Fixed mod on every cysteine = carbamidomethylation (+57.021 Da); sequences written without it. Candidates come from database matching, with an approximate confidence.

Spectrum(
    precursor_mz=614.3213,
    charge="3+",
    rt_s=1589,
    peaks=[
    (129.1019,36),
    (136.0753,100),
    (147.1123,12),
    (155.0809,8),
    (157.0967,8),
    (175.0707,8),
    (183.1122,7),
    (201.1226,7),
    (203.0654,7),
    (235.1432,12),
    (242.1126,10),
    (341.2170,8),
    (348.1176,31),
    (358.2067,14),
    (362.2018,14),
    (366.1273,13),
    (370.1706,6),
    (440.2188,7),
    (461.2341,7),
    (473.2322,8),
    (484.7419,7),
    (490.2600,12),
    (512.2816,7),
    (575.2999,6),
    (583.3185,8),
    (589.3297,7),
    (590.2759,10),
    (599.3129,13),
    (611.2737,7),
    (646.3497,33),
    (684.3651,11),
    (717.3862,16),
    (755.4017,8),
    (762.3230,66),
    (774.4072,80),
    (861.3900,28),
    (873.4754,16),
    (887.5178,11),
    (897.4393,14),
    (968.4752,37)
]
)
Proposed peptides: {"KTGAPGSPGSGAVGAGVQGSAK": "99%"}
PTMs: none | Chemical formula: C76H129N25O28 | Error: -1.0 ppm | Matched intensity: 52% | Cleavages seen: 12 of 21 | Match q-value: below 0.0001 | From protein: Dynein light intermediate chain (DYNC1LI2, A0A671TMC1) | Protein positions: 417-438
Assignments: y1-H2O = 129.1019, y1 = 147.1123, int(PG) = 155.0809, int(VG) = 157.0967, y2-NH3 = 201.1226, int(PGS) = 242.1126, b4 = 358.2067, y4 = 362.2018, int(PGSGA) = 370.1706, b11-H2O(2+) = 440.2188, y5-NH3 = 473.2322, b12(2+) = 484.7419, y5 = 490.2600, b6 = 512.2816, y6 = 589.3297, b7 = 599.3129, y7 = 646.3497, y8 = 717.3862, y9 = 774.4072, y10 = 873.4754, b11 = 897.4393, b12 = 968.4752

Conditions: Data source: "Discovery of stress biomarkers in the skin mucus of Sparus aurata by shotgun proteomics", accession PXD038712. The biological source of the sample is Sparus aurata. Recorded for this sample: material: skin mucus; treatment: hypoxia. The proteins were cleaved with trypsin. Analysis was carried out on Q Exactive.